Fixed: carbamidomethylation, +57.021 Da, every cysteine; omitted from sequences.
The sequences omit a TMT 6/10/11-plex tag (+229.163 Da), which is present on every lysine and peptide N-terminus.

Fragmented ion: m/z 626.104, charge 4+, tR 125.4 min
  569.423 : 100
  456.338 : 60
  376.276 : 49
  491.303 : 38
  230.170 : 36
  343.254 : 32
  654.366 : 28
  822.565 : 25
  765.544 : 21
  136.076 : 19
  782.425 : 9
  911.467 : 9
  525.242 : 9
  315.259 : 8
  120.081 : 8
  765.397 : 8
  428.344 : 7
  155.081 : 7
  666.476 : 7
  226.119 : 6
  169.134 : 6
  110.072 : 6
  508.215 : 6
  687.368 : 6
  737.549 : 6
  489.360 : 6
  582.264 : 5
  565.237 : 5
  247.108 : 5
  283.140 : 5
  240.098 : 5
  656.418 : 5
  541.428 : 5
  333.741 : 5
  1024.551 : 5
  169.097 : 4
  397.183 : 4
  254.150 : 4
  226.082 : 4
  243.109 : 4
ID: LILPVGPAGGNQMLEQYDK, probability 99%
Mods: only the fixed ones
Elemental formula: C107[13C]8H187N25[15N]2O32S
Theoretical neutral mass: 2500.3765 Da
Intensity explained: 88%
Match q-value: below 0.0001
Protein: Protein-L-isoaspartate(D-aspartate) O-methyltransferase (PCMT1, P22061)
Protein positions: 179-197
Observed mass: 2500.387 Da
Residues whose order the peaks leave open: P7-M13
Fragment matches: 376.276 is y1; 491.303 is y2; 654.366 is y3; 782.425 is y4; 911.467 is y5; 1024.551 is y6; 343.254 is b1; 456.338 is b2; 569.423 is b3; 666.476 is b4; 765.544 is b5; 822.565 is b6; 765.397 is y4-NH3; 315.259 is a1; 428.344 is a2; 541.428 is a3; 737.549 is a5; 155.081 is internal GP; 169.097 is internal PA; 226.119 is internal GPA; 243.109 is internal NQ; 254.150 is internal PVG; 283.140 is internal GPAG; 397.183 is internal PAGGN; 525.242 is internal PAGGNQ; 136.076 is Imm-Y; 230.170 is cleaved tag

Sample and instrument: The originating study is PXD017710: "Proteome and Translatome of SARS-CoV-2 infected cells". Sample from Homo sapiens. The protease here was trypsin. The instrument was Q Exactive HF, and the fragmentation method was HCD.